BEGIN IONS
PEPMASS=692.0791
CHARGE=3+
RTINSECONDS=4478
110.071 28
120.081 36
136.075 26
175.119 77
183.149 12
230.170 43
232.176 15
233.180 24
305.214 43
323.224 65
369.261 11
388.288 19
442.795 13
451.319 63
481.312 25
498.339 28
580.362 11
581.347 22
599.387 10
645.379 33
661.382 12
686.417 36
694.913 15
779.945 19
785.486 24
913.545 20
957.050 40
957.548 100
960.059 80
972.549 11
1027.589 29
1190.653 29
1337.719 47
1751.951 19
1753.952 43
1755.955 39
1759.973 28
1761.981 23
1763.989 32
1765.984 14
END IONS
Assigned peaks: imm. F 120.081, imm. Y 136.075, y1 175.119, intact tag 305.214, b1^2 369.261, b2^2 442.795, y4-NH3 481.312, y4 498.339, b4^2 581.347, y5 599.387, b5^2 645.379, y6 686.417, b6^2 694.913, b8-H2O^2 779.945, y7 785.486, y8 913.545, y9 1027.589, y10 1190.653, y11 1337.719
Call: [TMTpro]-K[TMTpro]FYNQVSTPLLR
P(correct): 99%
Mods: a TMTpro tag on the N-terminus and a TMTpro tag on K1; Error: -3.7 ppm; Taxon: Homo sapiens; Residues whose order the peaks leave open: P9-L11

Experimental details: The sample analysed here came from Homo sapiens. Digestion protease: trypsin. The spectra come from Orbitrap Exploris 480, and fragmentation was by HCD.